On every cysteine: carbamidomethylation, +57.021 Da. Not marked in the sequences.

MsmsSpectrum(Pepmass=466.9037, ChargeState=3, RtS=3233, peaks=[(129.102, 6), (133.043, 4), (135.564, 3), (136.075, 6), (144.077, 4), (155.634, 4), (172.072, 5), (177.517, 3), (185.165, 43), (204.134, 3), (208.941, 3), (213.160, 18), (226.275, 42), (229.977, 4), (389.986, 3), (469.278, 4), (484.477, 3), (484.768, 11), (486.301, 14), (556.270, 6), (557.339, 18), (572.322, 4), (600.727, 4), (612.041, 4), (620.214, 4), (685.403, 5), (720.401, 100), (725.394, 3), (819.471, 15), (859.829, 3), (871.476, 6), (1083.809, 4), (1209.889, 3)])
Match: NGVCPWLRPDGK - 90%
Mods: only the fixed ones
Molecular formula: C61H95N19O17S
Calculated mass: 1397.6874 Da
Mass error: +1.3 ppm
Explained intensity: 14%
Protein: S-adenosylmethionine synthase (METM, A8HYU5)
Annotated peaks: 204.134 (y(2)); 685.403 (y(6)); 871.476 (y(7)); 484.768 (y(8)++); 172.072 (b(2)); 129.102 (y(1)-H2O); 556.270 (y(9)-NH3++); 144.077 (a(2)); 133.043 (imm(C(cam)))

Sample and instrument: Species in the dataset: Synechocystis sp. PCC 6803 and Chlamydomonas reinhardtii. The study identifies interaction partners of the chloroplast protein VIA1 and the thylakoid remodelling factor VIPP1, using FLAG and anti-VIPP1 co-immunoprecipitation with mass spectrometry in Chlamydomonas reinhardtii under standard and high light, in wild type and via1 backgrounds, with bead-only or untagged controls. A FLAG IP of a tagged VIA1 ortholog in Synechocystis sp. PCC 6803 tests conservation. The sample: extract: co-immunoprecipitation eluate, in-gel trypsin digest. Proteolysis was carried out with trypsin. Which fragmentation method? HCD.